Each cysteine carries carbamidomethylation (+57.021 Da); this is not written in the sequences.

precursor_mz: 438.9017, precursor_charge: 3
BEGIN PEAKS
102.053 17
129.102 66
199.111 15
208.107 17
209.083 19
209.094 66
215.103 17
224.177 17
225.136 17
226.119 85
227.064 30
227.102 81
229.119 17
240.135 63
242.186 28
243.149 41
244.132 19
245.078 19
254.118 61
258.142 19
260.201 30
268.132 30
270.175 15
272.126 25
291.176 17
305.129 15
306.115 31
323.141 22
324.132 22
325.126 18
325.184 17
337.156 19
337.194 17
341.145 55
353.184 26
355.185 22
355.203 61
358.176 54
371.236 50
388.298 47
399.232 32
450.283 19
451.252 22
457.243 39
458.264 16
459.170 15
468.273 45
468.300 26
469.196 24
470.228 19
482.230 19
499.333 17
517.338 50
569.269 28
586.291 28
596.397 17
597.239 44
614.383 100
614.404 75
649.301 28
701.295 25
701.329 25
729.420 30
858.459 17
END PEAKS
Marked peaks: y2 at 260.201 | y3 at 388.298 | y4 at 517.338 | y5 at 614.383 | y6 at 729.420 | y7 at 858.459 | b2 at 243.149 | b3 at 358.176 | b4 at 457.243 | b4++ at 229.119 | b5 at 586.291 | b6 at 701.295 | y1-H2O at 129.102 | y2-H2O at 242.186 | y4-H2O at 499.333 | y5-H2O at 596.397 | b2-H2O at 225.136 | b2-NH3 at 226.119 | b3-NH3 at 341.145 | b5-NH3 at 569.269 | internal PEK-H2O at 337.194 | internal PEK at 355.203 | internal EKI at 371.236 | internal DVED at 459.170 | internal DPEK at 470.228 | immonium E at 102.053
Best match: NKDVEDPEKIK, 99%
PTMs: none
Calculated monoisotopic mass: 1313.6827 Da
Precursor error: +0.4 ppm
Share of listed intensity explained: 47%
Bond coverage: 8 of 10
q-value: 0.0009
Protein match: Electron transfer flavoprotein regulatory factor 1 (Etfrf1, Q91V16)
Species: Mus musculus

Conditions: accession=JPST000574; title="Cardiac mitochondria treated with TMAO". Sample species: Mus musculus. The study asks whether trimethylamine N-oxide (TMAO), elevated when brown adipose tissue fails in heart failure, impairs cardiac mitochondria. Cardiac mitochondrial fractions from wild-type mice infused with TMAO or PBS were separated by SDS-PAGE; each lane was cut into 7 gel sections and each section digested and injected in duplicate. Cardiac mitochondrial fractions; SDS-PAGE lanes cut into 7 sections, in-gel trypsin digestion; nano-LC (ChromeXP C18 chip, trap and elute, 40 min gradient) coupled to TripleTOF 5600+ via nano-ESI, duplicate injections. Experimental condition: run type: fraction series; material: cardiac mitochondria; extract: SDS-PAGE in-gel tryptic digest. Digestion: trypsin. Analysis was carried out on TripleTOF 5600.